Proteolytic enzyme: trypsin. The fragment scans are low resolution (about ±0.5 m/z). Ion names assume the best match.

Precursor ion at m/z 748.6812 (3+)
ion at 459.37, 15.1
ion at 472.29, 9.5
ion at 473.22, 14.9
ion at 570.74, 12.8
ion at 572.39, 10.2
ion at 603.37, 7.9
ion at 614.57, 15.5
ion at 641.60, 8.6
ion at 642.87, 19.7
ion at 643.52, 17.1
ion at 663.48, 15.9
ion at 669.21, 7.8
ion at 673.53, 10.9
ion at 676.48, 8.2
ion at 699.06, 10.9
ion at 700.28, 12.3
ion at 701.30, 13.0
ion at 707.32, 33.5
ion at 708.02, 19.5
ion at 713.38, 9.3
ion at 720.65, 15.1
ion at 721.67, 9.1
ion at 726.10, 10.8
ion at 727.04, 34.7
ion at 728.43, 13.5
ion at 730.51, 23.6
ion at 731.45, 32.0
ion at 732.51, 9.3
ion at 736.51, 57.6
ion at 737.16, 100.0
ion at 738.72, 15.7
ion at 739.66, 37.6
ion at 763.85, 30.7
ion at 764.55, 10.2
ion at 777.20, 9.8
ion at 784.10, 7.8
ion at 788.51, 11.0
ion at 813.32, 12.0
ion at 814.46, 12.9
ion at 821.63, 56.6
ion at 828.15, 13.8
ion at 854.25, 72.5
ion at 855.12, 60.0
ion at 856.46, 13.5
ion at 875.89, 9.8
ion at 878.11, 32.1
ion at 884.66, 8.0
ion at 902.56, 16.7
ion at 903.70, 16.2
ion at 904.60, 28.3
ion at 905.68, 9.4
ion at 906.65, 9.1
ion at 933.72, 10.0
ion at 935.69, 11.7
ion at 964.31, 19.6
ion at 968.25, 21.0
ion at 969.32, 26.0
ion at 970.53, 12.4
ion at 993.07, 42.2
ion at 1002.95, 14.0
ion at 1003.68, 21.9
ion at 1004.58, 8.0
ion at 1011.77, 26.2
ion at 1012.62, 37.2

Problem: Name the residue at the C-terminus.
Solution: R, arginine.

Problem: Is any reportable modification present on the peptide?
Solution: No reportable modification.

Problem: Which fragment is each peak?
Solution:
m/z 459.37: y4+
m/z 572.39: y5+
m/z 673.53: y6+
m/z 788.51: y7+
m/z 902.56: y8+
m/z 570.74: y10++
m/z 614.57: y11++
m/z 707.32: y12++
m/z 763.85: y13++
m/z 821.63: y14++
m/z 878.11: y15++
m/z 935.69: y16++
m/z 993.07: y17++
m/z 603.37: b5+

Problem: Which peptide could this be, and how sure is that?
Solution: QMDDIDIWSHTNDTIGQVR (prob. 99%)

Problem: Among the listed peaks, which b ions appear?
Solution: b5.

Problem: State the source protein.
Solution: ubiquitinyl hydrolase 1 (A0A8W8IU25), residues 900 to 918 (other genes whose proteins hold it: 1).